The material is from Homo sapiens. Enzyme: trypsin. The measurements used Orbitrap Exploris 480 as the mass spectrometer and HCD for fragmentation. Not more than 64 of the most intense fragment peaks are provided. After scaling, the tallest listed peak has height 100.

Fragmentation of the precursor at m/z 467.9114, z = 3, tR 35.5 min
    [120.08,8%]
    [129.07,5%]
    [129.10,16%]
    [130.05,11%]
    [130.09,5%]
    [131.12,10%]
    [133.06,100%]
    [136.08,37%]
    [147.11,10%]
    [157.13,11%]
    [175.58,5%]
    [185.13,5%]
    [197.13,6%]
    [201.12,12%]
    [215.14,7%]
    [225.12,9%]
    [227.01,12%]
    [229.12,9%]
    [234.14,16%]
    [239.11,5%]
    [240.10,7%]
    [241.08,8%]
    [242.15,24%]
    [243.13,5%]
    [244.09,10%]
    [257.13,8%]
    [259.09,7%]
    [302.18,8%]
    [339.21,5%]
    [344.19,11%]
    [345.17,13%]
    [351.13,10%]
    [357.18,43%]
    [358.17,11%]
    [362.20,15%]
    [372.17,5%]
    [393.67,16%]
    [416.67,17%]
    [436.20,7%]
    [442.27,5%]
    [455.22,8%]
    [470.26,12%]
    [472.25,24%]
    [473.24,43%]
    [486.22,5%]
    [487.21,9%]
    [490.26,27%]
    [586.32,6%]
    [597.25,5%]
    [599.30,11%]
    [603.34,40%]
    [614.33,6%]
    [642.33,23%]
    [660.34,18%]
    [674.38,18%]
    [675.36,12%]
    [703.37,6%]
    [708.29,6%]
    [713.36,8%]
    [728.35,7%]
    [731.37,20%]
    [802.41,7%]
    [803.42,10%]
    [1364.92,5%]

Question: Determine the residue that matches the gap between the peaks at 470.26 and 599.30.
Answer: The interval measures 129.04 and matches glutamate (E), residue mass 129.04.

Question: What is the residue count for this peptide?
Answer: 12 residues.

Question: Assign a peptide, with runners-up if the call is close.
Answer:
1) LQDLEEALQQSK: confident, 99%

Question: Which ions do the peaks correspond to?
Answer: 129.10 is y1-H2O | 130.09 is y1-NH3 | 147.11 is y1 | 157.13 is int(AL-CO) | 185.13 is int(AL) | 201.12 is int(DL-CO) | 215.14 is int(LE-CO) | 225.12 is b2-NH3 | 229.12 is int(DL) | 234.14 is y2 | 241.08 is int(EE-H2O) | 242.15 is b2 | 243.13 is int(LE) | 244.09 is int(QD) | 257.13 is int(QQ) | 259.09 is int(EE) | 302.18 is y5^2+ | 344.19 is y3-H2O | 345.17 is y3-NH3 | 357.18 is b3 | 362.20 is y3 | 372.17 is int(LEE) | 470.26 is b4 | 472.25 is y4-H2O | 473.24 is y4-NH3 | 486.22 is int(QDLE) | 490.26 is y4 | 586.32 is y5-NH3 | 599.30 is b5 | 603.34 is y5 | 674.38 is y6 | 728.35 is b6 | 803.42 is y7

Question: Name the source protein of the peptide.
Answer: Keratin, type II cytoskeletal 1b (KRT77, Q7Z794), residues 428 to 439.

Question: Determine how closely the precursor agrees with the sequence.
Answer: Against the calculated m/z of 467.9122, the error is -1.7 ppm.

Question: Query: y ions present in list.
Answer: y1, y2, y3, y4, y5, y6 and y7.

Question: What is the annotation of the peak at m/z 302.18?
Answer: m/z 302.18 is labelled y5^2+, which refers to the last 5 residues (LQQSK), charge 2+.